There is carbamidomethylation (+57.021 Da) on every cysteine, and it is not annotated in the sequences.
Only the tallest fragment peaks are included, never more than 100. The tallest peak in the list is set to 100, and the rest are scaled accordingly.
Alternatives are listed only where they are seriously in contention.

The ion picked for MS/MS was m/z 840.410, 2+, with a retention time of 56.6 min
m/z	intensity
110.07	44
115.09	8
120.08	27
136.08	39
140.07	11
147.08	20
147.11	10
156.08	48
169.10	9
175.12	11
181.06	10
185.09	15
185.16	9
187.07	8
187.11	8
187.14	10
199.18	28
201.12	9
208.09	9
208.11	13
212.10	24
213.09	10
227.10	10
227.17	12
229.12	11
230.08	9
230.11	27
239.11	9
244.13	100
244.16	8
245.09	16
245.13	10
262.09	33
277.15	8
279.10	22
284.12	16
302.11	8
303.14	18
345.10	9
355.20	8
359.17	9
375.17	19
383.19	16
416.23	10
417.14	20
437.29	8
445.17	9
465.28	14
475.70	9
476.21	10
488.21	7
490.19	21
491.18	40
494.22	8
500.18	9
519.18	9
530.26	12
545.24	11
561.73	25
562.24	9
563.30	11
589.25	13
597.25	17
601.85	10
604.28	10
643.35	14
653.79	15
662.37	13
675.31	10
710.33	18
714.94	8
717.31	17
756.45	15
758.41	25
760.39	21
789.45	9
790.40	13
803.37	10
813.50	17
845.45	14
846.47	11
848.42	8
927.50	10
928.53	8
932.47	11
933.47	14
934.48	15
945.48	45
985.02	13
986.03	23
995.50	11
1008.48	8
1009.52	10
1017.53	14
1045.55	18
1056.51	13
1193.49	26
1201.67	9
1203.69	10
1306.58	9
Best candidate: QTYDVQPGEVFLFH, probability 99%
Modified residues: none
Chemical formula: C79H110N18O23
Calculated mass: 1678.7991 Da
Explained intensity: 32%
Observed mass: 1678.805 Da
Cleavage: one end was not made by the enzyme
Order taken from the database: Q1-T2, Y3-Q6, G8-E9
Ion assignments: {"imm H": 110.07, "imm F": 120.08, "imm Y": 136.08, "y1": 156.08, "b2-H2O": 212.10, "b2-NH3": 213.09, "b2": 230.11, "internal-PGE": 284.12, "y2": 303.14, "b3-H2O": 375.17, "internal-PGEV": 383.19, "y3": 416.23, "b4-H2O": 490.19, "b4-NH3": 491.18, "internal-PGEVF": 530.26, "y4": 563.30, "b5-H2O": 589.25, "y5": 662.37, "b6-H2O": 717.31, "y7": 848.42, "y8": 945.48, "y9-NH3": 1056.51}

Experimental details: Protease used: trypsin. For these measurements the instrument was Q Exactive and fragmentation was done by HCD.